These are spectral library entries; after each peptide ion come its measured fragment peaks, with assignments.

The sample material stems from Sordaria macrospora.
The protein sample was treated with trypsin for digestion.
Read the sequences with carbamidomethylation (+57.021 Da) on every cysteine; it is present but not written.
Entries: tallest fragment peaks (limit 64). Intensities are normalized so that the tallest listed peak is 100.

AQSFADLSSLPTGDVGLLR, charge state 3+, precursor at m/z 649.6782
'1555.191','2'
'1538.685','2'
'1426.655','2'
'1084.254','2'
'927.526','100' y9
'914.438','11'
'909.514','12' y9-18
'871.395','2'
'853.429','2'
'840.456','3'
'830.472','21' y8
'817.389','9'
'803.395','2'
'769.358','2'
'733.354','3' b7
'729.425','18' y7
'705.373','2'
'672.408','2' y6
'620.263','9' b6
'603.262','2'
'557.375','21' y5
'556.224','1'
'534.251','2'
'519.289','2'
'490.868','1'
'458.306','6' y4
'457.731','2'
'436.199','1'
'422.039','1'
'421.172','4' SFAD internal
'419.236','1'
'418.240','3'
'416.197','2' b4-18
'399.196','7'
'371.158','2' PTGD internal
'334.138','1' FAD internal
'297.119','1'
'253.359','1'
'235.108','2' SF internal
'219.149','2'
'210.112','14'
'207.112','2' SF-28 internal
'201.123','3' LS internal
'201.105','1'
'199.108','3' PT internal
'195.089','5'
'187.107','1'
'187.070','1' AD internal
'186.087','1'
'183.076','6' b2-17
'175.119','7' y1
'173.128','5' LS-28 internal
'171.113','7' GL internal
'159.091','4'
'136.075','2'
ID confidence: very high

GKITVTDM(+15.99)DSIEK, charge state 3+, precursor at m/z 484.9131
'989.475','4' y9-64
'971.456','4'
'954.406','20' y8
'936.384','4'
'890.413','25' y8-64
'872.393','15'
'853.358','45' y7
'835.356','4' y7-18
'789.358','31' y7-64
'771.352','5'
'738.331','35' y6
'715.396','18' b7
'674.332','16' y6-64
'593.296','4'
'591.298','57' y5
'582.356','4' b6-18
'573.283','4' y5-18
'499.321','36' b5
'481.313','16' b5-18
'477.708','4' y8(2+)
'476.271','41' y4
'471.326','10' a5
'457.577','4'
'445.185','4'
'436.703','5'
'400.255','28' b4
'395.183','4'
'389.239','13' y3
'386.239','5'
'382.244','11' b4-18
'378.097','4' DM(+15.99)D internal
'372.257','4' a4
'364.118','7' TDM(+15.99) internal
'351.203','13'
'337.672','10'
'316.153','4' VTD internal
'300.689','5' b6(2+)
'299.208','20' b3
'298.140','11' VTD-18 internal
'296.197','8'
'281.196','18' b3-18
'276.155','31' y2
'269.161','7'
'263.070','17' DM(+15.99) internal
'258.145','33' y2-18
'240.134','10'
'236.167','11'
'217.081','11' TD internal
'215.140','13' IT internal
'201.123','17' TV internal
'199.071','9' TD-18 internal
'197.369','8'
'197.128','4' IT-18 internal
'189.086','5' TD-28 internal
'187.144','11' IT-28 internal
'186.123','49' b2
'182.045','8'
'173.129','29' TV-28 internal
'169.097','9' b2-17
'147.113','43' y1
'141.102','5' b3-18(2+)
'130.086','26' y1-17
'129.102','100' y1-18
'102.055','8' E immonium
ID confidence: very high

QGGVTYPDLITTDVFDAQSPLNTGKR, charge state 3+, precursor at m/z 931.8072
'2091.069','10' y19
'1976.048','23' y18
'1862.973','7' y17
'1830.942','8'
'1751.836','7'
'1749.870','74' y16
'1648.825','28' y15
'1547.775','30' y14
'1442.715','7' b14-18
'1432.753','35' y13
'1343.647','16' b13-18
'1333.685','91' y12
'1227.603','6'
'1227.119','22'
'1186.615','54' y11
'1177.080','7'
'1176.596','26'
'1176.115','6'
'1169.587','8' y11-17
'1117.541','14'
'1095.064','100'
'1094.573','35' y20(2+)
'1086.549','6'
'1086.065','10'
'1071.589','68' y10
'1026.523','17' b10-18
'1000.551','34' y9
'983.528','8' y9-17
'964.511','6'
'926.459','7'
'926.138','14' precursor-17(3+)
'916.484','9'
'913.440','16' b9-18
'875.941','6'
'872.494','68' y8
'855.449','10'
'800.355','7' b8-18
'785.462','75' y7
'756.376','23'
'738.366','8'
'606.292','8' b6
'588.276','21' b6-18
'575.325','9' y5
'572.264','6'
'571.251','9'
'543.257','7'
'489.216','7'
'461.288','6'
'439.254','13' PDLI internal
'426.197','29' b5-17
'425.213','7' b5-18
'411.260','12'
'408.187','58'
'360.235','6' y3
'342.176','11' b4
'338.145','7'
'326.171','31' PDL internal
'325.149','9' b4-17
'324.166','11' b4-18
'314.181','8' a4
'297.155','28'
'296.172','9'
'243.108','17' b3
'213.087','14' PD internal
ID confidence: very high

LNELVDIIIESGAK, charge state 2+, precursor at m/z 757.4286
'1411.707','4'
'1286.724','26' y12
'1216.625','4'
'1171.571','4'
'1157.678','40' y11
'1105.503','15'
'1104.514','5'
'1044.590','95' y10
'1043.568','5'
'989.466','7'
'987.522','3'
'945.526','100' y9
'872.987','3'
'830.496','24' y8
'803.405','11'
'717.411','39' y7
'690.309','11'
'657.353','5'
'643.416','3'
'604.331','29' y6
'570.311','4'
'491.248','18' y5
'470.258','18' b4
'456.243','11' NELV internal
'453.234','11' b4-17
'441.270','11' LVDI internal
'439.216','4'
'425.238','21'
'411.224','3'
'407.227','5'
'362.202','26' y4
'357.176','78' b3
'342.202','13' ELV internal
'340.150','20' b3-17
'339.166','7' b3-18
'328.186','4' LVD internal
'312.155','4'
'300.155','16'
'296.158','3'
'286.137','3'
'275.170','6' y3
'244.092','19' NE internal
'243.133','5' EL internal
'229.118','10' DI internal
'228.134','56' b2
'226.081','6' NE-18 internal
'215.139','4' EL-28 internal
'211.107','11' b2-17
'204.133','5'
'201.124','12' y2-17
'199.180','3'
'185.164','3'
'185.128','9'
'183.149','4'
'183.112','11'
'159.091','9'
'157.133','19'
'147.113','8' y1
'136.075','6'
'130.086','4' y1-17
'130.065','3'
'129.102','13' y1-18
'126.506','3'
'120.081','11'
ID confidence: very high